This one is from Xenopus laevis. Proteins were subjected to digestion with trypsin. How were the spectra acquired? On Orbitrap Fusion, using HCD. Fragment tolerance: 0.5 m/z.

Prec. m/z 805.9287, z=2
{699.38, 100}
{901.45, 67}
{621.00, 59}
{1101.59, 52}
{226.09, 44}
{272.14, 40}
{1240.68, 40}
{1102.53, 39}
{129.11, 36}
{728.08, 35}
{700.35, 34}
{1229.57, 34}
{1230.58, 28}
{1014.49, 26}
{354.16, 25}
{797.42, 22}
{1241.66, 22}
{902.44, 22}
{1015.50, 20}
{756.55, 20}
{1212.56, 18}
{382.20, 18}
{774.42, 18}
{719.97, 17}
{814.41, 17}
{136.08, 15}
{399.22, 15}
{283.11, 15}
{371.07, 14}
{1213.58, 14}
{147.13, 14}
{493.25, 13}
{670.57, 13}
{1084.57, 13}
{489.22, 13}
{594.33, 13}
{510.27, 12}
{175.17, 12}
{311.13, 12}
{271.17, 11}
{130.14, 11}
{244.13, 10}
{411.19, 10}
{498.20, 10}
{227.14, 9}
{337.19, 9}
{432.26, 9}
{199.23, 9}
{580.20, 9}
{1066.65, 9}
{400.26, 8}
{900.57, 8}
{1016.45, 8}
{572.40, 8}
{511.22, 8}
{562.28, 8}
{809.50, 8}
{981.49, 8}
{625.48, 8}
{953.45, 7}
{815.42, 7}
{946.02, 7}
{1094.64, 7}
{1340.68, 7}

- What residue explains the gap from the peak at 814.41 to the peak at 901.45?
  Gap: 87.04 | Match: serine (S) | Residue mass: 87.03

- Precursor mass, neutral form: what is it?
  From (m/z − 1.00728) × 2 we get 1609.843 Da.

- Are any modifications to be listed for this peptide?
  None to report.

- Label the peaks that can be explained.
    175.17 y1+ +R
  432.26 y4+ +SGL
  489.22 y5+ +G
  699.38 y7+ +PL
  814.41 y8+ +D
  901.45 y9+ +S
  1014.49 y10+ +I
  1101.59 y11+ +S
  1229.57 y12+ +Q
  728.08 y14++ +PQ
  756.55 y15++ +G
  382.20 b4+
  510.27 b5+ +Q
  271.17 y2-NH3+
  1084.57 y11-NH3+
  1212.56 y12-NH3+
  1340.68 y13-NH3+
  493.25 b5-NH3+
  580.20 b6-NH3+
  129.11 a2+
  226.09 a3+
  354.16 a4+
  981.49 a10+
  1094.64 a11+
  700.35 y7+ isotope
  815.42 y8+ isotope
  902.44 y9+ isotope
  1015.50 y10+ isotope
  1102.53 y11+ isotope
  1213.58 y12-NH3+ isotope
  1230.58 y12+ isotope

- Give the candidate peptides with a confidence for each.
  VGPQQSISDPLGSGLR (99%)

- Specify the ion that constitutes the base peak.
  m/z 699.38 is labelled y7+, which refers to the last 7 residues (PLGSGLR), charge 1+.